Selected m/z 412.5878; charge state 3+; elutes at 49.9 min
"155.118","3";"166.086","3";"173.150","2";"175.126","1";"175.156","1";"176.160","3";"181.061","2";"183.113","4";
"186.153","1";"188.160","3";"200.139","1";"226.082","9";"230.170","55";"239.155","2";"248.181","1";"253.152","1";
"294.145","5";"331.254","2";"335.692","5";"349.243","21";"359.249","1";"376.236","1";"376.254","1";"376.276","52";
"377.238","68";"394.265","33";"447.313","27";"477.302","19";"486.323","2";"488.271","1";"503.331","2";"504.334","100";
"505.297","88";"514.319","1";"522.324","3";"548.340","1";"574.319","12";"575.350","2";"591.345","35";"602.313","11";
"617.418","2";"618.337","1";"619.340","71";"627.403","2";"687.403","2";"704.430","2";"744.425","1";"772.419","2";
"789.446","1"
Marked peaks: 376.276 = y1 +K(tmt), 447.313 = y2 +A, 504.334 = y3 +G, 617.418 = y4 +I, 377.238 = b1 +(tmt)-F, 505.297 = b2 +Q, 619.340 = b3 +N, 789.446 = b5 +IG, 359.249 = y1-NH3, 486.323 = y3-H2O, 488.271 = b2-NH3, 602.313 = b3-NH3, 772.419 = b5-NH3, 349.243 = a1, 477.302 = a2, 591.345 = a3, 230.170 = cleaved tag
Interpretation: (tmt)-FQNIGAK(tmt)
Confidence: 99%
Chemical formula: C51[13C]8H96N12[15N]2O14 | Calculated monoisotopic mass: 1234.7440 Da | Error: -1.9 ppm | Intensity explained: 83% | Bonds covered: 6 of 6 | Observed mass: 1234.742 Da | Residues the ladder does not order: none

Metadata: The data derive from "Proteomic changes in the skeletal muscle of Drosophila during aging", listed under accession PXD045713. Sampled organism(s): Drosophila melanogaster. Sample conditions: run type: fraction series; strain: w1118; material: thorax (skeletal muscle), male; mixed conditions: age 1 week and 8 weeks; fraction: 7. Digested with trypsin. Note that the data were acquired on Orbitrap Fusion with HCD fragmentation.